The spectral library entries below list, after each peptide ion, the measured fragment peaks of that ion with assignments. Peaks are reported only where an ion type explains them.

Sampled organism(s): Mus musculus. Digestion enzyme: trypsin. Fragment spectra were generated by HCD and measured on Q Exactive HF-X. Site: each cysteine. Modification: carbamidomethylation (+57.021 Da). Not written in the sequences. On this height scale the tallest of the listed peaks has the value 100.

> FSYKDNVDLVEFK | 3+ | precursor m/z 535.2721
[102.0552,3](E immonium) [120.0811,38](F immonium) [129.1025,17](y1-H2O) [130.0866,4](y1-NH3) [136.0759,100](Y immonium)
[147.1135,6](y1) [207.1130,8](a2) [235.1082,6](b2) [294.1822,7](y2) [405.2137,15](y3-H2O)
[603.8228,3](y10²⁺) [635.3746,5](y5) [685.3560,2](y11²⁺) [728.8726,3](y12²⁺) [750.4093,7](y6)
[755.3373,4](b6) [1078.5431,3](y9)
Chance of being right: 99%